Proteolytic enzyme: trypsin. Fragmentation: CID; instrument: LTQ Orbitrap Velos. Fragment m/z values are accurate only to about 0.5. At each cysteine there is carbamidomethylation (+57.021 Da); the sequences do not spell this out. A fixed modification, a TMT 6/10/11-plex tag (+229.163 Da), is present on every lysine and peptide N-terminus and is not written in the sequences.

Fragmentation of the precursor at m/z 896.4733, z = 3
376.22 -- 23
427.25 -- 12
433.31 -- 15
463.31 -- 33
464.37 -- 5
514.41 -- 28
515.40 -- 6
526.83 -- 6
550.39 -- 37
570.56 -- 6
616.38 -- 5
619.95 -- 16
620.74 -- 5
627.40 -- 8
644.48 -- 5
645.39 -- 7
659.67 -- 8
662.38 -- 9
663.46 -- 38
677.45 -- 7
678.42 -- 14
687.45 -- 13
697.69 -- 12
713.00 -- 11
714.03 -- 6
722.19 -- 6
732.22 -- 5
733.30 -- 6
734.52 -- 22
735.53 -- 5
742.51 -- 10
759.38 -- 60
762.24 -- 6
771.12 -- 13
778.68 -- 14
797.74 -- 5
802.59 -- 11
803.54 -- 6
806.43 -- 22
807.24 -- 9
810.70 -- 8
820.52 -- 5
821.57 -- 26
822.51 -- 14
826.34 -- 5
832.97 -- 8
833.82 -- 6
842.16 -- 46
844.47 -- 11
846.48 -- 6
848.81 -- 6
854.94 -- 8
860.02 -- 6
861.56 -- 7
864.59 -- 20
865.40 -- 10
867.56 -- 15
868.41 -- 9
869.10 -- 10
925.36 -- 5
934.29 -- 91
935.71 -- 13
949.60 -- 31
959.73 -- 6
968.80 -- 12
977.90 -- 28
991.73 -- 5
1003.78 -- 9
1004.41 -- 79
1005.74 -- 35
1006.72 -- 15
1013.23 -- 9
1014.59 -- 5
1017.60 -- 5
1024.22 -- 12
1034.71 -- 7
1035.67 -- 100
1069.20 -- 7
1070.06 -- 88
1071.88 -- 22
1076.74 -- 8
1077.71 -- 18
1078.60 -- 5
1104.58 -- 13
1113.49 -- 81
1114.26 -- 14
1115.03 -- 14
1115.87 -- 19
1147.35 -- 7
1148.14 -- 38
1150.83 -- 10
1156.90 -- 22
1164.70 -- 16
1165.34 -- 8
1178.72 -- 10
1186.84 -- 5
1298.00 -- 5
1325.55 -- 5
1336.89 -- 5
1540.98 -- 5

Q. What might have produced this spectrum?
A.
- DSGGNAAFGATSAGFAAALSALSSK [confident, 99%]

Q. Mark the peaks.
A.
  376.22 y1
  463.31 y2
  464.37 y2 M+1
  550.39 y3
  645.39 y4-H2O
  663.46 y4
  697.69 b14++
  734.52 y5
  735.53 y5 M+1
  771.12 b15++
  802.59 b7
  806.43 b16++ or y15++
  821.57 y6
  822.51 y6 M+1
  934.29 b19++
  949.60 b8
  968.80 b20-H2O++
  977.90 b20++
  1004.41 b21-H2O++
  1005.74 y8
  1006.72 y8 M+1
  1013.23 b21++
  1014.59 y20++
  1071.88 y21++
  1076.74 y9
  1077.71 b10
  1078.60 b10 M+1
  1113.49 b23++
  1156.90 b24++
  1178.72 b11
  1336.89 b13

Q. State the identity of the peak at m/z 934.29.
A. The signal at m/z 934.29 is annotated b19++: the first 19 residues (DSGGNAAFGATSAGFAAAL), charge 2+.

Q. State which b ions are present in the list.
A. b7, b8, b10, b11, b13, b14, b15, b19, b20, b21, b23 and b24.

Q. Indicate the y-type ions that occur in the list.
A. y1, y2, y3, y4, y5, y6, y8, y9, y20 and y21.

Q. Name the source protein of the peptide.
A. G-patch domain-containing protein (PECAL_4P10930, A0A8J2WYR5), residues 93 to 117.